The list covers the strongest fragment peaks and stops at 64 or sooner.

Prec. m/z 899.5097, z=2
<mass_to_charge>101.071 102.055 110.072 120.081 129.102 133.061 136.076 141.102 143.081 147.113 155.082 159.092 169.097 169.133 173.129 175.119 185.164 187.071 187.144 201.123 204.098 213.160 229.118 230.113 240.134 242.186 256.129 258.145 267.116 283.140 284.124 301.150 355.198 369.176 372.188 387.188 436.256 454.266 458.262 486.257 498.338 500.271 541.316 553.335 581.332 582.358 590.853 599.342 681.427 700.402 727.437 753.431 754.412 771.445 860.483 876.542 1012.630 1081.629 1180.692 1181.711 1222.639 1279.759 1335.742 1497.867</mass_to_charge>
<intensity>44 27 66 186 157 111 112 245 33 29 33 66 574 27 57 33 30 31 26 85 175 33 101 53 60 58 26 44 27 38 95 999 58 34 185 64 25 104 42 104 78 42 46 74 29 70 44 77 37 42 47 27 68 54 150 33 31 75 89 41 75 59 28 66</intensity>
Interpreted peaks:
imm E	102.055
imm F	120.081
y_1	133.061
int(AP-CO)	141.102
int(PG)	155.082
int(AP)	169.097
int(VL-CO)	185.164
y_2-NH3	187.071
a_2	201.123
y_2	204.098
int(VL)	213.160
b_2	229.118
int(APA)	240.134
int(LK)	242.186
int(PGT)	256.129
int(TGV)	258.145
y_3-H2O	283.140
y_3-NH3	284.124
y_3	301.150
int(PGTV)	355.198
b_4-H2O	369.176
y_4	372.188
b_4	387.188
int(PGTVV)	454.266
a_5	458.262
b_5	486.257
b_11^2	541.316
int(PGTVVV)	553.335
b_6-H2O	581.332
b_12^2	590.853
b_6	599.342
b_7	727.437
b_11	1081.629
b_12	1180.692
b_13	1279.759
b_15	1497.867
Sequence: VETGVLKPGTVVVFAPAN [0.99]
Modifications: none; Molecular formula: C83H136N20O24; Calculated monoisotopic mass: 1797.0036 Da; Bond coverage: 12 of 17; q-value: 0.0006; Protein match: Elongation factor 1-alpha 1 (eEF1alpha1, P08736); Protein positions: 267-284; Neutral mass: 1797.005 Da

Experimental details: The sample analysed here came from Drosophila melanogaster. Proteolysis: trypsin. Acquisition: HCD on Q Exactive.